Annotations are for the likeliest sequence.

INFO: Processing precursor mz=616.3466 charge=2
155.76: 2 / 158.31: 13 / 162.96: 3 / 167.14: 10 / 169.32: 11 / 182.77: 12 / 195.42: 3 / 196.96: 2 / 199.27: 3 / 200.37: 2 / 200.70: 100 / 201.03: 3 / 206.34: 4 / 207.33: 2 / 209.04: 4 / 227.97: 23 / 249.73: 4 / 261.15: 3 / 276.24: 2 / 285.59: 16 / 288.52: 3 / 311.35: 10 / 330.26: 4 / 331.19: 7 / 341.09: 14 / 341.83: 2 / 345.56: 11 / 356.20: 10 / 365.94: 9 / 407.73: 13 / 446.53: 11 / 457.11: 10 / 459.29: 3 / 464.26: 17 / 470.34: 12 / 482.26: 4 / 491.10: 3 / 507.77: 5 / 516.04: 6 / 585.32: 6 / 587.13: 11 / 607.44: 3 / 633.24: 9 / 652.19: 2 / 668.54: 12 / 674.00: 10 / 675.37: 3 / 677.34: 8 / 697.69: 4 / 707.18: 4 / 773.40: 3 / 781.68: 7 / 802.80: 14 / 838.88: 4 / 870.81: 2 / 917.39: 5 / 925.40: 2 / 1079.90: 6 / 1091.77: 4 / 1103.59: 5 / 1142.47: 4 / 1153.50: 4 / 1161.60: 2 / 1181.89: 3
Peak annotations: none made
Candidates: unassigned
Observed mass: 1230.679 Da

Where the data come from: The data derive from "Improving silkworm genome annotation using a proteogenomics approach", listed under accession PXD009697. The sample derives from Bombyx mori. Proteogenomic reannotation of the silkworm genome using about 9.8 million mass spectra pooled from earlier proteomics analyses of many silkworm tissues (silk glands, gonads, head, brain, endocrine glands, hemolymph, fat body, embryo) of domestic silkworm and posterior silk gland of wild silkworm. Spectra were searched to find new genes, splice variants and corrected gene models. Proteins extracted, separated by SDS-PAGE, in-gel digested; peptides analysed by shotgun nanoflow LC-MS/MS on an Ettan MDLC system coupled to an LTQ-Orbitrap. Protein cleavage by trypsin. Instrument | LTQ Orbitrap.